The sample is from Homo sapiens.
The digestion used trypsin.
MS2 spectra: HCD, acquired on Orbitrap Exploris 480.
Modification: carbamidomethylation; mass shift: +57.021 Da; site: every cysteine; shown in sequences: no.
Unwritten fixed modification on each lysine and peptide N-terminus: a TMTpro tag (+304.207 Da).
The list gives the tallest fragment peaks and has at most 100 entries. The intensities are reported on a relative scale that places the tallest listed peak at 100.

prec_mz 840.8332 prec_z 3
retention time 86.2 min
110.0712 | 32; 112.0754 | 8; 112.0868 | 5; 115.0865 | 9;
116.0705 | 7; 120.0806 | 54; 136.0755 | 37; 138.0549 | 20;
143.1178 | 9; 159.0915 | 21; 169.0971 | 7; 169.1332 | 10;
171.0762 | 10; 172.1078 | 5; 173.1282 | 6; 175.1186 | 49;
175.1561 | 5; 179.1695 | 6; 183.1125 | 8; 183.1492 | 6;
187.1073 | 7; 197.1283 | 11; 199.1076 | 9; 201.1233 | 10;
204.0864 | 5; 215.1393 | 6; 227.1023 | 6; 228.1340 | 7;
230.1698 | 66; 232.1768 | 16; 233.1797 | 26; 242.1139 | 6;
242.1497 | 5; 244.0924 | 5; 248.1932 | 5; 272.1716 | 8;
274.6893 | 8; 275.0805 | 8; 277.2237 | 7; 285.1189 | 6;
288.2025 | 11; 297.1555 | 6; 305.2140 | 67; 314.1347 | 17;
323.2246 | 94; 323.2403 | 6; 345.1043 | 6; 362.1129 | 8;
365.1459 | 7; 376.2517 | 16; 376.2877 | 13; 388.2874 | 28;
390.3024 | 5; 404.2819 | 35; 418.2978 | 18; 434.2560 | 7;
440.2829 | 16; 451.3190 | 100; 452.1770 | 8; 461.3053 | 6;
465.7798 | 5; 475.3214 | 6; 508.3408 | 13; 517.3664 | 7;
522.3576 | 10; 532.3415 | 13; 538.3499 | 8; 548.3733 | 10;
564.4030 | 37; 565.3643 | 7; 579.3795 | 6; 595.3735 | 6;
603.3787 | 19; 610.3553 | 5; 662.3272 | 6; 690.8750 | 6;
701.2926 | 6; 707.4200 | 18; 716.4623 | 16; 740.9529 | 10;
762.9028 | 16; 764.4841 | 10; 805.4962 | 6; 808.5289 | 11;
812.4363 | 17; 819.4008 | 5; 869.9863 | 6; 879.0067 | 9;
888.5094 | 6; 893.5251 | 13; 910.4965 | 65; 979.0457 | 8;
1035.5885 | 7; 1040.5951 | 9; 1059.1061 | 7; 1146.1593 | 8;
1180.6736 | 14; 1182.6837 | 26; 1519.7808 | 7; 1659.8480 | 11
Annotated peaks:
F immonium: 120.0806
cleaved tag: 305.2140
a1: 376.2877
b1: 404.2819
y1: 451.3190
b2: 532.3415
y2: 564.4030
b3: 603.3787
b4: 716.4623
b9++: 740.9529
y4: 764.4841
b11++: 879.0067
y5: 893.5251
b13++: 979.0457
b14++: 1035.5885
y6: 1040.5951
y14++: 1059.1061
Suggested sequence: VQALSSASKFEAELK - 99%
Formula: C95[13C]21H193N21[15N]6O33 | Mass error: -0.1 ppm | Cleavages seen: 9 of 14 | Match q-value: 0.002 | Source protein: EF-hand domain-containing protein D1 (EFHD1, Q9BUP0) | Location: 196-210 | Taxon: Homo sapiens